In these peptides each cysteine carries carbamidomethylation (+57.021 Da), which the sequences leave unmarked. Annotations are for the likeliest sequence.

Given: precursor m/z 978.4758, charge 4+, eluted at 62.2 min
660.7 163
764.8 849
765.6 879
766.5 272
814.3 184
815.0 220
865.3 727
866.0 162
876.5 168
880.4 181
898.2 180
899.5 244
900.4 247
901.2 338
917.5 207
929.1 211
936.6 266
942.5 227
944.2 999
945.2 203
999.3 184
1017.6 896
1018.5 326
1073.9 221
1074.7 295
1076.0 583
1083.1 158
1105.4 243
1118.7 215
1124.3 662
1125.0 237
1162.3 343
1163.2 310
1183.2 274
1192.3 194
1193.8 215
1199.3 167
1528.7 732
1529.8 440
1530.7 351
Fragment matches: 880.4 [y7], 1528.7 [y12], 764.8 [y12^2], 814.3 [y13^2 +V], 865.3 [y14^2 +T], 900.4 [y15^2 +A], 944.2 [y16^2 +S], 1073.9 [y18^2 +LF], 876.5 [y22^3], 942.5 [y24^3 +PT], 1076.0 [y28^3], 1124.3 [y30^3 +GS], 1162.3 [y31^3 +N], 1192.3 [b23^2], 899.5 [b9-NH3], 1083.1 [b21-H2O^2], 1183.2 [b23-H2O^2], 1017.6 [y17^2 or y8], 1529.8 [y12 M+1]
ID: VAEQNGSTEGNPTHQTLLFSATVPEWVHTCSFIPR (high)
Modifications: only the fixed ones
Elemental formula: C172H260N48O55S
Calculated mass: 3909.8744 Da
Precursor error: -0.1 ppm
Matched intensity: 60%
Protein match: RNA helicase (TCDM_07268, V5BEY7)
Protein positions: 227-261
Taxon: Trypanosoma cruzi
Measured neutral mass: 3909.874 Da
Residues the ladder does not order: V1-Q4, G6-S7, T8-N11, P12-T13, H14-L17, L18-F19, P24-H28, T29-R35

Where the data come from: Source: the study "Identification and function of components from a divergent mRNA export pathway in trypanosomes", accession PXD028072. organism=Trypanosoma cruzi Dm28c. Enzyme used for proteolysis: trypsin. Instrument for these spectra: LTQ Orbitrap XL ETD. Fragments were measured at unit resolution, so match them within 0.5 m/z.